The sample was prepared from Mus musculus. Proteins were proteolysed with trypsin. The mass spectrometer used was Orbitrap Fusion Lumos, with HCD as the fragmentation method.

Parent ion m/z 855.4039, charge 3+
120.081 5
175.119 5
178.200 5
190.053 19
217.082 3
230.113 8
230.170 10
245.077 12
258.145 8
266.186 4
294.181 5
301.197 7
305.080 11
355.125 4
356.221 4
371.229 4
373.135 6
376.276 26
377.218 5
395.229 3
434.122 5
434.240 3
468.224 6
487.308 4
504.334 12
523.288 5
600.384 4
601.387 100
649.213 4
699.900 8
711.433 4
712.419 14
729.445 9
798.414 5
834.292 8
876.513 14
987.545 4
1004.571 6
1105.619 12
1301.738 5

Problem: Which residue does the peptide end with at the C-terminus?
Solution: Lysine (K)

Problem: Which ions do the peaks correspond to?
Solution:
376.276	y1
504.334	y2
601.387	y3
301.197	y3++
729.445	y4
876.513	y5
1004.571	y6
1105.619	y7
1301.738	y9
699.900	y10++
190.053	b1
305.080	b2
434.122	b3
649.213	b5
834.292	b7
487.308	y2-NH3
711.433	y4-H2O
712.419	y4-NH3
987.545	y6-NH3
217.082	DE-CO internal
230.113	TQ internal
245.077	DE internal
294.181	PPV internal
355.125	DEQ-H2O internal
373.135	DEQ internal
395.229	PPVT internal
523.288	PPVTQ internal
120.081	imm F
230.170	intact tag

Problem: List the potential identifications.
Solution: (ac)-M(ox)DEQSQGM(ox)QGPPVTQFQPQK(tmt)
Reliability: 99%